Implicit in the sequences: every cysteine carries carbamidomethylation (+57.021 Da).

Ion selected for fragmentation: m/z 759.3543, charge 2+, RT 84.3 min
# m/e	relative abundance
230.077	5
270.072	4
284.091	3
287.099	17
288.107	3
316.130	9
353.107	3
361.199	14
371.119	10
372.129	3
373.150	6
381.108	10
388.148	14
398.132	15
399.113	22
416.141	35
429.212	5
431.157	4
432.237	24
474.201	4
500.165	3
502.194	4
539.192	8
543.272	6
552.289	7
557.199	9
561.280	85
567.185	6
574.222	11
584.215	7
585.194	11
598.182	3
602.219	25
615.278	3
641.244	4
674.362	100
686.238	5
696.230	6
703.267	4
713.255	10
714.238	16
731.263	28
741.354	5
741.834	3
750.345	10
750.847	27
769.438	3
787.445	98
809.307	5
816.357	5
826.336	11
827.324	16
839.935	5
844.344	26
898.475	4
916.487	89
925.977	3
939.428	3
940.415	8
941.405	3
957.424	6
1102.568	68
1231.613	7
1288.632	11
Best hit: DNGEWELIEAWR, 0.99
Mods: none | Formula: C68H96N18O22 | Precursor error: -0.4 ppm | Cleavages seen: 9 of 11 | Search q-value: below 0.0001 | Order not fixed by the main ion series: D1-N2, W11-R12
Marked peaks: 230.077 b2; 270.072 b3-NH3; 287.099 b3; 316.130 int(EW); 361.199 y2; 373.150 int(GEW); 388.148 a4; 398.132 b4-H2O; 399.113 b4-NH3; 416.141 b4; 429.212 int(WEL); 432.237 y3; 502.194 int(GEWE); 543.272 y4-H2O; 561.280 y4; 574.222 a5; 584.215 b5-H2O; 585.194 b5-NH3; 602.219 b5; 674.362 y5; 703.267 a6; 713.255 b6-H2O; 714.238 b6-NH3; 731.263 b6; 750.345 precursor-H2O^2+; 750.847 precursor-NH3^2+; 769.438 y6-H2O; 787.445 y6; 816.357 a7; 826.336 b7-H2O; 827.324 b7-NH3; 844.344 b7; 898.475 y7-H2O; 916.487 y7; 939.428 b8-H2O; 940.415 b8-NH3; 957.424 b8; 1102.568 y8; 1231.613 y9; 1288.632 y10

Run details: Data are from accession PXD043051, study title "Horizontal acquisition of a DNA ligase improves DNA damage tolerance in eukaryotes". Taxonomy: Adineta vaga. Experimental condition: material: whole animal soluble protein extract. Peptides were produced with trypsin as the protease. These spectra were measured on timsTOF Pro.